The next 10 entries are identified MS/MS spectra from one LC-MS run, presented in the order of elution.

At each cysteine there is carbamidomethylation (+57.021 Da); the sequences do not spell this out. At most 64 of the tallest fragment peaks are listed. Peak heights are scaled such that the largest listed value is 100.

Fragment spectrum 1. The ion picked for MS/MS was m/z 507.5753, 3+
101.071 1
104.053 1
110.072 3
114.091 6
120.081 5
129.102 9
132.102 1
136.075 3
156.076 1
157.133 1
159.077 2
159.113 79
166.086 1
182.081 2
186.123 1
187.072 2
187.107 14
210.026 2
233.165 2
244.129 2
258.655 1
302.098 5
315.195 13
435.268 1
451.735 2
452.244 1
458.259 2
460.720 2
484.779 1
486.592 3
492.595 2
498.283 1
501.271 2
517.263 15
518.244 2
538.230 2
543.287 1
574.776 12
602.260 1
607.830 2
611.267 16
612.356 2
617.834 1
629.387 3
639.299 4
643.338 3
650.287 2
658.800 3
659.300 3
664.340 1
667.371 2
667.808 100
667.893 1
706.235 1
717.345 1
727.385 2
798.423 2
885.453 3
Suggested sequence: SVGEDMSADGRRQL (0.99)
Source protein: Phosphatidylserine lipase ABHD16A (ABHD16A, O95870); Measured neutral mass: 1519.704 Da; Residues whose order the peaks leave open: M6-D9, G10-Q13
Annotation:
101.071 1 immonium Q
104.053 1 immonium M
110.072 3 ?
114.091 6 y1-H2O
120.081 5 ?
129.102 9 ?
132.102 1 y1
136.075 3 ?
156.076 1 ?
157.133 1 ?
159.077 2 int. SA
159.113 79 a2
166.086 1 ?
182.081 2 ?
186.123 1 ?
187.072 2 int. GE
187.107 14 b2
210.026 2 ?
233.165 2 ?
244.129 2 b3
258.655 1 ?
302.098 5 int. GED
315.195 13 y5^2
435.268 1 ?
451.735 2 ?
452.244 1 ?
458.259 2 ?
460.720 2 ?
484.779 1 ?
486.592 3 ?
492.595 2 ?
498.283 1 ?
501.271 2 ?
517.263 15 y9^2
518.244 2 ?
538.230 2 ?
543.287 1 ?
574.776 12 y10^2
602.260 1 ?
607.830 2 ?
611.267 16 ?
612.356 2 y5-NH3
617.834 1 ?
629.387 3 y5
639.299 4 y11^2
643.338 3 ?
650.287 2 ?
658.800 3 y12-H2O^2
659.300 3 y12-NH3^2
664.340 1 ?
667.371 2 ?
667.808 100 y12^2
667.893 1 ?
706.235 1 ?
717.345 1 y13^2
727.385 2 y6-NH3
798.423 2 y7-NH3
885.453 3 y8-NH3

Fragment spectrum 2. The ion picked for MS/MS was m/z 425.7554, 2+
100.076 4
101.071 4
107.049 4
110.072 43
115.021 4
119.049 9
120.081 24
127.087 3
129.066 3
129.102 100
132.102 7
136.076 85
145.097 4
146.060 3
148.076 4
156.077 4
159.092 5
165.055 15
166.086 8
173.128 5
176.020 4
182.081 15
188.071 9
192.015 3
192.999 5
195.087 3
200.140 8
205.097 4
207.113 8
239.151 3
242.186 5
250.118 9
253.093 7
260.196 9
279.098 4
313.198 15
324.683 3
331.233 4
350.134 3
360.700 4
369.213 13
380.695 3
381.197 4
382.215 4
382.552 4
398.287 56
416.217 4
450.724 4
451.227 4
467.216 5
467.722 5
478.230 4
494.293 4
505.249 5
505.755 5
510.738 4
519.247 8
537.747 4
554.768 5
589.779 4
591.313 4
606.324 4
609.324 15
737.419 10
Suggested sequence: LKDYAKL (0.99)
Measured neutral mass: 849.496 Da; Residues whose order the peaks leave open: none
Annotation:
100.076 4 ?
101.071 4 ?
107.049 4 ?
110.072 43 ?
115.021 4 ?
119.049 9 ?
120.081 24 ?
127.087 3 ?
129.066 3 ?
129.102 100 ?
132.102 7 y1
136.076 85 immonium Y
145.097 4 ?
146.060 3 ?
148.076 4 ?
156.077 4 ?
159.092 5 ?
165.055 15 ?
166.086 8 ?
173.128 5 ?
176.020 4 ?
182.081 15 ?
188.071 9 ?
192.015 3 ?
192.999 5 ?
195.087 3 ?
200.140 8 ?
205.097 4 ?
207.113 8 ?
239.151 3 ?
242.186 5 b2
250.118 9 ?
253.093 7 ?
260.196 9 y2
279.098 4 ?
313.198 15 ?
324.683 3 ?
331.233 4 y3
350.134 3 int. DYA
360.700 4 y6-NH3^2
369.213 13 y6^2
380.695 3 ?
381.197 4 ?
382.215 4 ?
382.552 4 ?
398.287 56 ?
416.217 4 ?
450.724 4 ?
451.227 4 ?
467.216 5 ?
467.722 5 ?
478.230 4 int. KDYA
494.293 4 y4
505.249 5 ?
505.755 5 ?
510.738 4 ?
519.247 8 ?
537.747 4 ?
554.768 5 ?
589.779 4 ?
591.313 4 b5
606.324 4 ?
609.324 15 y5
737.419 10 y6

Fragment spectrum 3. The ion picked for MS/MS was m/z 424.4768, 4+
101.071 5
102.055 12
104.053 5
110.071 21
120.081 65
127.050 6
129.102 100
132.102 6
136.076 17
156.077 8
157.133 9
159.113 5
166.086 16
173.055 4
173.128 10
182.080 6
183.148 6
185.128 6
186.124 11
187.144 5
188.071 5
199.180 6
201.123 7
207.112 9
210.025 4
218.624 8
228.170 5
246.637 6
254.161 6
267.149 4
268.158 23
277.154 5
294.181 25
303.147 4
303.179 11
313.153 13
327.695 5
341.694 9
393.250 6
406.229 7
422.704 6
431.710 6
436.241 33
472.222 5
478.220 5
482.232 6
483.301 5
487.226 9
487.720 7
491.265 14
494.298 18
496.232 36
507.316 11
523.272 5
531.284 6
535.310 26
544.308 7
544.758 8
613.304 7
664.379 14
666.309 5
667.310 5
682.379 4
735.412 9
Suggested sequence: NGHKPPGSSEPITVKF (0.90)
Source protein: ELAV-like protein 1 (ELAVL1, Q15717); Measured neutral mass: 1693.878 Da; Residues whose order the peaks leave open: N1-S9
Annotation:
101.071 5 ?
102.055 12 immonium E
104.053 5 ?
110.071 21 immonium H
120.081 65 immonium F
127.050 6 ?
129.102 100 ?
132.102 6 ?
136.076 17 ?
156.077 8 ?
157.133 9 ?
159.113 5 ?
166.086 16 y1
173.055 4 ?
173.128 10 ?
182.080 6 ?
183.148 6 ?
185.128 6 ?
186.124 11 ?
187.144 5 ?
188.071 5 ?
199.180 6 ?
201.123 7 ?
207.112 9 ?
210.025 4 ?
218.624 8 ?
228.170 5 ?
246.637 6 ?
254.161 6 ?
267.149 4 ?
268.158 23 ?
277.154 5 y2-NH3
294.181 25 y2
303.147 4 ?
303.179 11 ?
313.153 13 ?
327.695 5 ?
341.694 9 ?
393.250 6 y3
406.229 7 ?
422.704 6 b9-H2O^2
431.710 6 b9^2
436.241 33 ?
472.222 5 ?
478.220 5 ?
482.232 6 ?
483.301 5 ?
487.226 9 b10-H2O^2
487.720 7 b10-NH3^2
491.265 14 ?
494.298 18 y4
496.232 36 b10^2
507.316 11 ?
523.272 5 ?
531.284 6 ?
535.310 26 ?
544.308 7 ?
544.758 8 b11^2
613.304 7 ?
664.379 14 ?
666.309 5 ?
667.310 5 ?
682.379 4 ?
735.412 9 ?

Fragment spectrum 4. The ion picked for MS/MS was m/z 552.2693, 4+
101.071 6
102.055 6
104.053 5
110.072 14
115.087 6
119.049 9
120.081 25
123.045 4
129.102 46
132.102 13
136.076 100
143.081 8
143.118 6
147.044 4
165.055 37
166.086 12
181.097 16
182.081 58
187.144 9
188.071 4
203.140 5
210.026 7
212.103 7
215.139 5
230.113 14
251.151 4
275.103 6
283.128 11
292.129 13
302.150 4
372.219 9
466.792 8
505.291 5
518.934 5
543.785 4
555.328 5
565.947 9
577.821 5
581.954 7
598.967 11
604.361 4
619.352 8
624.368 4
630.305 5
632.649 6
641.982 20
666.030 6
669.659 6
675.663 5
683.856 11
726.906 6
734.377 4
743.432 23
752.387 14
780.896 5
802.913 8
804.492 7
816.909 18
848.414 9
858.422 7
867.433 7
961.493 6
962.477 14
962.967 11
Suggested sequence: YQEHPDLARRTAQEVETY (0.90)
Source protein: Probable ATP-dependent RNA helicase DDX5 (DDX5, P17844); Measured neutral mass: 2205.048 Da; Residues whose order the peaks leave open: Y1-Q2, E3-E14
Annotation:
101.071 6 immonium Q
102.055 6 immonium E
104.053 5 ?
110.072 14 immonium H
115.087 6 ?
119.049 9 ?
120.081 25 ?
123.045 4 ?
129.102 46 ?
132.102 13 ?
136.076 100 immonium Y
143.081 8 ?
143.118 6 ?
147.044 4 ?
165.055 37 ?
166.086 12 ?
181.097 16 ?
182.081 58 y1
187.144 9 ?
188.071 4 ?
203.140 5 ?
210.026 7 ?
212.103 7 ?
215.139 5 ?
230.113 14 ?
251.151 4 ?
275.103 6 b2-NH3
283.128 11 y2
292.129 13 b2
302.150 4 ?
372.219 9 ?
466.792 8 ?
505.291 5 ?
518.934 5 ?
543.785 4 ?
555.328 5 ?
565.947 9 b14^3
577.821 5 ?
581.954 7 ?
598.967 11 b15^3
604.361 4 ?
619.352 8 ?
624.368 4 ?
630.305 5 ?
632.649 6 ?
641.982 20 b16^3
666.030 6 ?
669.659 6 ?
675.663 5 b17^3
683.856 11 ?
726.906 6 ?
734.377 4 ?
743.432 23 ?
752.387 14 ?
780.896 5 ?
802.913 8 ?
804.492 7 ?
816.909 18 ?
848.414 9 b14^2
858.422 7 ?
867.433 7 ?
961.493 6 ?
962.477 14 b16^2
962.967 11 ?

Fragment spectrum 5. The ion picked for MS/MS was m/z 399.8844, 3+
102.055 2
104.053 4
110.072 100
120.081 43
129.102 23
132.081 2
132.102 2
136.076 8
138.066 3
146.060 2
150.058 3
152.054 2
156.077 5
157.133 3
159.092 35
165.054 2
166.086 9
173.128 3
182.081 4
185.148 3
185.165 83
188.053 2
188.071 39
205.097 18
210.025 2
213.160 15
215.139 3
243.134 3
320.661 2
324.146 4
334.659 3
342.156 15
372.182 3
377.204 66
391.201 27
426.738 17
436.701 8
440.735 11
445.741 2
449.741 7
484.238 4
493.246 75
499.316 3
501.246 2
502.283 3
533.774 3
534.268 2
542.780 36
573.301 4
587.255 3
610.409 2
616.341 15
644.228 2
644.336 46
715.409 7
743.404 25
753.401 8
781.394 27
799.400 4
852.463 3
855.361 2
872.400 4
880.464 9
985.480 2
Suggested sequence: LVLERSSAHW (0.99)
Source protein: NCK-interacting protein with SH3 domain (NCKIPSD, Q9NZQ3); Measured neutral mass: 1196.631 Da; Residues whose order the peaks leave open: S6-A8
Annotation:
102.055 2 immonium E
104.053 4 ?
110.072 100 immonium H
120.081 43 ?
129.102 23 ?
132.081 2 ?
132.102 2 ?
136.076 8 ?
138.066 3 ?
146.060 2 ?
150.058 3 ?
152.054 2 ?
156.077 5 ?
157.133 3 ?
159.092 35 immonium W
165.054 2 ?
166.086 9 ?
173.128 3 ?
182.081 4 ?
185.148 3 ?
185.165 83 a2
188.053 2 ?
188.071 39 ?
205.097 18 y1
210.025 2 ?
213.160 15 b2
215.139 3 int. LE-CO
243.134 3 int. LE
320.661 2 ?
324.146 4 y2-H2O
334.659 3 ?
342.156 15 y2
372.182 3 y6^2
377.204 66 ?
391.201 27 ?
426.738 17 ?
436.701 8 y7^2
440.735 11 ?
445.741 2 ?
449.741 7 ?
484.238 4 y8-H2O^2
493.246 75 y8^2
499.316 3 ?
501.246 2 ?
502.283 3 ?
533.774 3 y9-H2O^2
534.268 2 y9-NH3^2
542.780 36 y9^2
573.301 4 ?
587.255 3 y5
610.409 2 ?
616.341 15 ?
644.228 2 ?
644.336 46 ?
715.409 7 ?
743.404 25 ?
753.401 8 ?
781.394 27 ?
799.400 4 ?
852.463 3 ?
855.361 2 ?
872.400 4 y7
880.464 9 ?
985.480 2 y8

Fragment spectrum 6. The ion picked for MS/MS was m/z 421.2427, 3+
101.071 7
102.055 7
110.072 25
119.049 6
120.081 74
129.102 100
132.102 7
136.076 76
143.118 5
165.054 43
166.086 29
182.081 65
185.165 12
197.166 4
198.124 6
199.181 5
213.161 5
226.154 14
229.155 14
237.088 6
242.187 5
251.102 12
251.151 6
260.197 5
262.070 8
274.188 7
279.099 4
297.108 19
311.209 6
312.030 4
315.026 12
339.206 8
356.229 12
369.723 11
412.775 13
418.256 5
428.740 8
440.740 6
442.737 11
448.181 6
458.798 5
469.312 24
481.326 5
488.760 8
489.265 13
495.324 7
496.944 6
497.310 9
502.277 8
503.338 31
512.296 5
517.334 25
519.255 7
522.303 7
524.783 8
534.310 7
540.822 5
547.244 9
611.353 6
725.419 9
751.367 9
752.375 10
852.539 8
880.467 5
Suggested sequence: KLNPKTGLIDY (0.99)
Source protein: Serine hydroxymethyltransferase, mitochondrial (SHMT2, P34897); Measured neutral mass: 1260.706 Da; Residues whose order the peaks leave open: K1-L2, P4-L8
Annotation:
101.071 7 ?
102.055 7 ?
110.072 25 ?
119.049 6 ?
120.081 74 ?
129.102 100 ?
132.102 7 ?
136.076 76 immonium Y
143.118 5 ?
165.054 43 ?
166.086 29 ?
182.081 65 y1
185.165 12 ?
197.166 4 ?
198.124 6 ?
199.181 5 ?
213.161 5 ?
226.154 14 ?
229.155 14 ?
237.088 6 ?
242.187 5 b2
251.102 12 ?
251.151 6 ?
260.197 5 ?
262.070 8 ?
274.188 7 ?
279.099 4 y2-H2O
297.108 19 y2
311.209 6 ?
312.030 4 ?
315.026 12 ?
339.206 8 b3-NH3
356.229 12 b3
369.723 11 ?
412.775 13 ?
418.256 5 b8-NH3^2
428.740 8 ?
440.740 6 ?
442.737 11 ?
448.181 6 ?
458.798 5 ?
469.312 24 ?
481.326 5 ?
488.760 8 ?
489.265 13 ?
495.324 7 ?
496.944 6 ?
497.310 9 int. PKTGL
502.277 8 ?
503.338 31 ?
512.296 5 ?
517.334 25 ?
519.255 7 ?
522.303 7 ?
524.783 8 ?
534.310 7 ?
540.822 5 b10^2
547.244 9 ?
611.353 6 ?
725.419 9 ?
751.367 9 ?
752.375 10 ?
852.539 8 b8
880.467 5 ?

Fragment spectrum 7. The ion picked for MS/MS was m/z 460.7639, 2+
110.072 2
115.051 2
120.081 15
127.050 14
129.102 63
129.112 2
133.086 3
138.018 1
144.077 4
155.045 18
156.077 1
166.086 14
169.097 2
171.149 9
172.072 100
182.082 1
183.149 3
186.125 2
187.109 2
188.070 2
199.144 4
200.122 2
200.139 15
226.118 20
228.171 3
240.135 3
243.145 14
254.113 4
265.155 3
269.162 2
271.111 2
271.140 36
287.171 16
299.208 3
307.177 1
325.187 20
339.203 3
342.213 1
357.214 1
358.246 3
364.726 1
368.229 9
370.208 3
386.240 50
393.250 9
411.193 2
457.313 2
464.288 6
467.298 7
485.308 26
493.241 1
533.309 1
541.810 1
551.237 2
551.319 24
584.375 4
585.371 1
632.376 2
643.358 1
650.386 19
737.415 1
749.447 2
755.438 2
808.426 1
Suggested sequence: GNVVSAKVF (0.99)
Source protein: CUGBP Elav-like family member 1 (CELF1, Q92879); Measured neutral mass: 919.513 Da; Residues whose order the peaks leave open: G1-N2
Annotation:
110.072 2 ?
115.051 2 ?
120.081 15 immonium F
127.050 14 ?
129.102 63 ?
129.112 2 ?
133.086 3 ?
138.018 1 ?
144.077 4 a2
155.045 18 b2-NH3
156.077 1 ?
166.086 14 y1
169.097 2 int. VS-H2O
171.149 9 int. VV-CO
172.072 100 b2
182.082 1 ?
183.149 3 ?
186.125 2 ?
187.109 2 int. VS
188.070 2 ?
199.144 4 int. VV
200.122 2 ?
200.139 15 int. AK
226.118 20 ?
228.171 3 int. KV
240.135 3 ?
243.145 14 a3
254.113 4 b3-NH3
265.155 3 y2
269.162 2 int. SAK-H2O
271.111 2 ?
271.140 36 b3
287.171 16 int. SAK
299.208 3 int. AKV
307.177 1 ?
325.187 20 ?
339.203 3 ?
342.213 1 a4
357.214 1 int. VVSA
358.246 3 ?
364.726 1 ?
368.229 9 ?
370.208 3 b4
386.240 50 int. VSAK
393.250 9 y3
411.193 2 ?
457.313 2 ?
464.288 6 y4
467.298 7 ?
485.308 26 ?
493.241 1 ?
533.309 1 y5-H2O
541.810 1 ?
551.237 2 ?
551.319 24 y5
584.375 4 ?
585.371 1 ?
632.376 2 y6-H2O
643.358 1 ?
650.386 19 y6
737.415 1 ?
749.447 2 ?
755.438 2 b8
808.426 1 ?

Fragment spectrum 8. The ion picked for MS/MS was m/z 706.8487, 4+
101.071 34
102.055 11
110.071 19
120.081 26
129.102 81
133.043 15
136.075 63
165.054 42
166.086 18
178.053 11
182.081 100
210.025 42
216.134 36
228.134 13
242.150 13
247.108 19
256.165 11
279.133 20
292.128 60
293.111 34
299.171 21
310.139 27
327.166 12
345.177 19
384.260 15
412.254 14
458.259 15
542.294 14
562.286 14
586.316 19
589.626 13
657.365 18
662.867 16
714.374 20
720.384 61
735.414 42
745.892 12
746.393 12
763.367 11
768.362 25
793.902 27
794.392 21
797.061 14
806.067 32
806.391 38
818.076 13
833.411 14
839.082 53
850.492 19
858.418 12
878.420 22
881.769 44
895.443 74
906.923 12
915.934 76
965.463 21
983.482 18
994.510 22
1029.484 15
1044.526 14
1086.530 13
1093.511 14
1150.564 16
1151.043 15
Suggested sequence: SKELQAAQARLGADM(ox)EDVCGRLVQY (0.99)
Source protein: Apolipoprotein E (APOE, P02649); Measured neutral mass: 2823.366 Da; Residues whose order the peaks leave open: S1-K2, A7-R10, L11-A13, G20-R21
Annotation:
101.071 34 immonium Q
102.055 11 immonium E
110.071 19 ?
120.081 26 ?
129.102 81 ?
133.043 15 immonium C(cam)
136.075 63 immonium Y
165.054 42 ?
166.086 18 ?
178.053 11 ?
182.081 100 y1
210.025 42 ?
216.134 36 b2
228.134 13 int. VQ
242.150 13 int. LQ
247.108 19 ?
256.165 11 ?
279.133 20 ?
292.128 60 y2-H2O
293.111 34 y2-NH3
299.171 21 ?
310.139 27 y2
327.166 12 b3-H2O
345.177 19 b3
384.260 15 ?
412.254 14 ?
458.259 15 b4
542.294 14 b10^2
562.286 14 ?
586.316 19 b5
589.626 13 ?
657.365 18 b6
662.867 16 b13^2
714.374 20 ?
720.384 61 b14^2
735.414 42 y6
745.892 12 ?
746.393 12 ?
763.367 11 ?
768.362 25 b21^3
793.902 27 b15^2
794.392 21 ?
797.061 14 ?
806.067 32 b22^3
806.391 38 ?
818.076 13 ?
833.411 14 ?
839.082 53 b23^3
850.492 19 ?
858.418 12 b16^2
878.420 22 y7-NH3
881.769 44 b24^3
895.443 74 y7
906.923 12 b17-H2O^2
915.934 76 b17^2
965.463 21 b18^2
983.482 18 ?
994.510 22 y8
1029.484 15 ?
1044.526 14 ?
1086.530 13 ?
1093.511 14 ?
1150.564 16 ?
1151.043 15 ?

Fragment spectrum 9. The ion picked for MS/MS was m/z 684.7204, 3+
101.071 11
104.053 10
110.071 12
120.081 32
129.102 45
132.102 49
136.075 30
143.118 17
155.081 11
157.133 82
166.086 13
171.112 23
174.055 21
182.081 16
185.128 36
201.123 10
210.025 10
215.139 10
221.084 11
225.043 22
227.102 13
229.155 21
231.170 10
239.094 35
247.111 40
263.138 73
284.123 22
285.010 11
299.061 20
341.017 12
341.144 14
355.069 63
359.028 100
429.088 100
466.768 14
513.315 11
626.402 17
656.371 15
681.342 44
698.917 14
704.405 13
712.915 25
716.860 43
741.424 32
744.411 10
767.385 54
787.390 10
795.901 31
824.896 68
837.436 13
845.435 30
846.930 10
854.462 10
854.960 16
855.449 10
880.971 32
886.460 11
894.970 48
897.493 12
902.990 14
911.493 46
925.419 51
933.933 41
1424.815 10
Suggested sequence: AVVSRIKQDSNLIGPEGGVL (0.90)
Source protein: Ankyrin-2 (ANK2, Q01484); Measured neutral mass: 2051.139 Da; Residues whose order the peaks leave open: A1-V2, V3-R5, K7-L12, G14-G18
Annotation:
101.071 11 immonium Q
104.053 10 ?
110.071 12 ?
120.081 32 ?
129.102 45 ?
132.102 49 y1
136.075 30 ?
143.118 17 a2
155.081 11 ?
157.133 82 ?
166.086 13 ?
171.112 23 b2
174.055 21 ?
182.081 16 ?
185.128 36 ?
201.123 10 ?
210.025 10 ?
215.139 10 ?
221.084 11 ?
225.043 22 ?
227.102 13 ?
229.155 21 ?
231.170 10 y2
239.094 35 ?
247.111 40 ?
263.138 73 ?
284.123 22 ?
285.010 11 ?
299.061 20 ?
341.017 12 ?
341.144 14 ?
355.069 63 ?
359.028 100 ?
429.088 100 ?
466.768 14 ?
513.315 11 b5
626.402 17 b6
656.371 15 b12^2
681.342 44 ?
698.917 14 ?
704.405 13 b13-NH3^2
712.915 25 b13^2
716.860 43 ?
741.424 32 ?
744.411 10 ?
767.385 54 ?
787.390 10 ?
795.901 31 ?
824.896 68 ?
837.436 13 ?
845.435 30 ?
846.930 10 ?
854.462 10 ?
854.960 16 ?
855.449 10 ?
880.971 32 ?
886.460 11 ?
894.970 48 ?
897.493 12 ?
902.990 14 b18-NH3^2
911.493 46 b18^2
925.419 51 ?
933.933 41 ?
1424.815 10 b13

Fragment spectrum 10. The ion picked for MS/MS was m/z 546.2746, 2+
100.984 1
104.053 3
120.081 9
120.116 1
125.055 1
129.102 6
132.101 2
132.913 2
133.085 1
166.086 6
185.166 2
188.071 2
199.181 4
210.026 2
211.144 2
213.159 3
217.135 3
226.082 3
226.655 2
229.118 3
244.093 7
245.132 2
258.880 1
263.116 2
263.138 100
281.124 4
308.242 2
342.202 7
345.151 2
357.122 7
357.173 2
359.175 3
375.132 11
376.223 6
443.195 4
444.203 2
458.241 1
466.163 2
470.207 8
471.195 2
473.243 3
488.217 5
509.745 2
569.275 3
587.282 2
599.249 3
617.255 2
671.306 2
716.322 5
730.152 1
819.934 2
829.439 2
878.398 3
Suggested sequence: ENMLVELPF (0.99)
Source protein: Ubiquitin-protein ligase E3C (UBE3C, Q15386); Measured neutral mass: 1090.535 Da; Residues whose order the peaks leave open: E1-N2
Annotation:
100.984 1 ?
104.053 3 immonium M
120.081 9 immonium F
120.116 1 ?
125.055 1 ?
129.102 6 ?
132.101 2 ?
132.913 2 ?
133.085 1 ?
166.086 6 y1
185.166 2 int. LV-CO
188.071 2 ?
199.181 4 ?
210.026 2 ?
211.144 2 int. LP
213.159 3 int. LV
217.135 3 int. ML-CO
226.082 3 b2-H2O
226.655 2 ?
229.118 3 int. VE
244.093 7 b2
245.132 2 int. ML
258.880 1 ?
263.116 2 ?
263.138 100 y2
281.124 4 ?
308.242 2 ?
342.202 7 int. LVE
345.151 2 ?
357.122 7 b3-H2O
357.173 2 ?
359.175 3 int. NML
375.132 11 b3
376.223 6 y3
443.195 4 ?
444.203 2 ?
458.241 1 int. NMLV
466.163 2 ?
470.207 8 b4-H2O
471.195 2 b4-NH3
473.243 3 int. MLVE
488.217 5 b4
509.745 2 ?
569.275 3 b5-H2O
587.282 2 b5
599.249 3 ?
617.255 2 ?
671.306 2 ?
716.322 5 b6
730.152 1 ?
819.934 2 ?
829.439 2 ?
878.398 3 ?

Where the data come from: The biological source of the sample is Homo sapiens. Sarkosyl-insoluble filaments, HFIP disassembly, urea, reduction/alkylation, chymotrypsin digestion, STAGE-tip fractionation (5-60% MeCN), nanoLC C18, Q Exactive Plus, DDA top15. The sample: material: prefrontal cortex, sarkosyl-insoluble filament extract; clinical group: FTLD-TDP type C; extract: sarkosyl-insoluble, chymotrypsin digest; fraction: 4. The proteins underwent chymotrypsin digestion. Tandem mass spectra were obtained on Q Exactive Plus by means of HCD fragmentation.